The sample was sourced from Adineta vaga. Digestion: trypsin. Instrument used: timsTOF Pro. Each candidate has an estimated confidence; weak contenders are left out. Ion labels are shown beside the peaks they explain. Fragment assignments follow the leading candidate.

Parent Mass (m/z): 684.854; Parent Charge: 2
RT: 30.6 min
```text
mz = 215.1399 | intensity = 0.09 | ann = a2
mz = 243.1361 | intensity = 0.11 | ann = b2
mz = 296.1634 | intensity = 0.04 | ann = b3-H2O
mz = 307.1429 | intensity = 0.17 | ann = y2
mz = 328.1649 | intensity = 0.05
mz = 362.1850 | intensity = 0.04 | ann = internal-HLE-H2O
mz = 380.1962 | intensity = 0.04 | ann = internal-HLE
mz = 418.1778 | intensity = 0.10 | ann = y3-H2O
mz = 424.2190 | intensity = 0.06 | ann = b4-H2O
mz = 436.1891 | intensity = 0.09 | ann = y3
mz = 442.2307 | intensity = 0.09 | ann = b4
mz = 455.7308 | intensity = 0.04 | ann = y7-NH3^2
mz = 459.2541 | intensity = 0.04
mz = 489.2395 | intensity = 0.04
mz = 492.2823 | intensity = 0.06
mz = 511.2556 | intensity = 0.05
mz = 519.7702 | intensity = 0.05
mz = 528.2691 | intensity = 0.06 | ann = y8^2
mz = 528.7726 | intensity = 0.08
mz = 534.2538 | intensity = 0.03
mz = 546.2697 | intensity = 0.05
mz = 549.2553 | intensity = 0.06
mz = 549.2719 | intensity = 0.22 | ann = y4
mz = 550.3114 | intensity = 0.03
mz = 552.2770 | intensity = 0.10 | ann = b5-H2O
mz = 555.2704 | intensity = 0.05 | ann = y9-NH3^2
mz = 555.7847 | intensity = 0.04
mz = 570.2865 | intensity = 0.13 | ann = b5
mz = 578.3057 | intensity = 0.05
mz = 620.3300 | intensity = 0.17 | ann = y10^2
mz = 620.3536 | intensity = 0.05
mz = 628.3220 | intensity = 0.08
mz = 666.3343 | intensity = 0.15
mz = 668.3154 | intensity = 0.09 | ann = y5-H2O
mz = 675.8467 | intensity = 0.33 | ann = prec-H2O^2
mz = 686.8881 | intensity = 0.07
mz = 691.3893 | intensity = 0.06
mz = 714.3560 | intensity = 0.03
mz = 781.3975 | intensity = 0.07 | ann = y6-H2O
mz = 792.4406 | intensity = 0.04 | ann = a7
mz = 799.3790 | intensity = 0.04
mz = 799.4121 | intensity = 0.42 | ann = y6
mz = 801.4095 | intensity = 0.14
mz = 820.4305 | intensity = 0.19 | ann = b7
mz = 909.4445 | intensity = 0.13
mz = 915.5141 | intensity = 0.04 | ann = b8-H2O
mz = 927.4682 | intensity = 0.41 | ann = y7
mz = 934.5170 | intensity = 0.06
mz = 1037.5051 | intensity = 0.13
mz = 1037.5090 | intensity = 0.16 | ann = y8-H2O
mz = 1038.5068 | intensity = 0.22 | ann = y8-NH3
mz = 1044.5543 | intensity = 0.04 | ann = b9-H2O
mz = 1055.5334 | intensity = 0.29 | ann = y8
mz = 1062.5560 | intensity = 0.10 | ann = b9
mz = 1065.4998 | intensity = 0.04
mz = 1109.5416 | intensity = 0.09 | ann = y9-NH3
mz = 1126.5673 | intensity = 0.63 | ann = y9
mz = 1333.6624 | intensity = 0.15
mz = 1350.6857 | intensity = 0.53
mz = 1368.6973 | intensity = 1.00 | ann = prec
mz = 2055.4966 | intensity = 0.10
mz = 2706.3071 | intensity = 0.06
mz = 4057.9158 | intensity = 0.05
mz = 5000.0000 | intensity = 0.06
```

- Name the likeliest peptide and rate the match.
  ELAQQIHLEC[Carbamidomethyl]K
Confidence: confident, 99%
Other contenders: n/a

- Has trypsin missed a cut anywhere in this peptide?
  No.

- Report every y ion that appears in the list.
  y2, y3, y4, y6, y7, y8, y9 and y10.